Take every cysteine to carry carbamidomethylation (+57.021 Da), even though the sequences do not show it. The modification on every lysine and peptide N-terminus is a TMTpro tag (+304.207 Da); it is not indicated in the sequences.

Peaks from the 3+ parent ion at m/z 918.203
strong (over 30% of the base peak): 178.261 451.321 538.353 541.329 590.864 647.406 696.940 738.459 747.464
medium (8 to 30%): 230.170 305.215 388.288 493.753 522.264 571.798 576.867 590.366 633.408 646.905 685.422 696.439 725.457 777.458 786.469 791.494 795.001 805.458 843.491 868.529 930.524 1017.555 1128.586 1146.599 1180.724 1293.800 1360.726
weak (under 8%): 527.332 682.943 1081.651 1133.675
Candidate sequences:
  SQKEVLVTIESSGTFSK, probability 99%
Elemental formula: C104[13C]21H209N23[15N]6O38
Share of listed intensity explained: 75%
Source protein: Pregnancy zone protein (Pzp, Q61838)
Species: Mus musculus
Observed mass: 2751.587 Da
Ion assignments: 305.215 cleaved tag, 451.321 y1, 538.353 y2, 541.329 b4++, 590.864 b5++, 647.406 b6++, 685.422 y3, 696.940 b7++, 738.459 b8-H2O++, 747.464 b8++, 786.469 y4, 795.001 b9-H2O++, 843.491 y5, 868.529 b10++, 930.524 y6, 1017.555 y7, 1081.651 b4, 1128.586 y8-H2O, 1146.599 y8, 1180.724 b5, 1293.800 b6, 1360.726 y10

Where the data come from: Species: Mus musculus. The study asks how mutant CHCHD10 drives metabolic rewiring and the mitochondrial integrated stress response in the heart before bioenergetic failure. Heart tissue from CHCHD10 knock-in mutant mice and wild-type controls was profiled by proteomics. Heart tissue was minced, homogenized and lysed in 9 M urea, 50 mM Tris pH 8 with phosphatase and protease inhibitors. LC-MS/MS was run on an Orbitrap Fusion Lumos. The proteins were cleaved with trypsin. Instrument: Orbitrap Fusion Lumos, HCD.